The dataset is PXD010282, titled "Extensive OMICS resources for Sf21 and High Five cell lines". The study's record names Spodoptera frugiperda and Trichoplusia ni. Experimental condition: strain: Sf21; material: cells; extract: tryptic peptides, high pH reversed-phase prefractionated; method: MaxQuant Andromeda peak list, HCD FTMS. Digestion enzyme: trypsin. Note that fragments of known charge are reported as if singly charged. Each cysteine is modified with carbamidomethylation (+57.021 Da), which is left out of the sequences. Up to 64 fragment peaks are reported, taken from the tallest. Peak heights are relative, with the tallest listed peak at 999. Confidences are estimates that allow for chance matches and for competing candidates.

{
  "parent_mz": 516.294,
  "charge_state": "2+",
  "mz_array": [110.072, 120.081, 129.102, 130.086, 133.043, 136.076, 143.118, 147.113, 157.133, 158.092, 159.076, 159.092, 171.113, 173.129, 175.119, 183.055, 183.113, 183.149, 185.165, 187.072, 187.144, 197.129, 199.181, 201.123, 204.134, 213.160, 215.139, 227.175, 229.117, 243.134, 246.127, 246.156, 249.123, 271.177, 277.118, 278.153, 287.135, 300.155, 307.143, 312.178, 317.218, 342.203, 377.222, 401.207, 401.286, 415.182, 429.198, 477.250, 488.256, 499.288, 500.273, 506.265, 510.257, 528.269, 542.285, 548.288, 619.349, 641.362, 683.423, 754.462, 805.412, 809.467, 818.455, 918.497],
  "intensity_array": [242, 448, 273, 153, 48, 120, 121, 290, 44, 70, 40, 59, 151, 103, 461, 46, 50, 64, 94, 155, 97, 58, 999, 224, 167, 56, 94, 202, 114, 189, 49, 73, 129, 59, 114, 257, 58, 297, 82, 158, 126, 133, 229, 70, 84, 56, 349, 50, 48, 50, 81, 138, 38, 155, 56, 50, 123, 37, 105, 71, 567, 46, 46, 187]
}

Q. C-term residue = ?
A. Lysine (K).

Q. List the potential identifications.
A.
- ILGEIEVMK (prob. 99%)

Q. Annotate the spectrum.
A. y1-H2O = 129.102; y1-NH3 = 130.086; y1 = 147.113; a2 = 199.181; b2 = 227.175; y2 = 278.153; internal-LGE = 300.155; internal-IEV = 342.203; y3 = 377.222; internal-GEIE = 429.198; y4-H2O = 488.256; y4 = 506.265; y5 = 619.349; y7 = 805.412; y8 = 918.497

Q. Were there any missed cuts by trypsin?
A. None present.

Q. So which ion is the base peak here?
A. The ion observed at m/z 199.181 is a2. It represents the first 2 residues (IL), charge 1+, minus CO.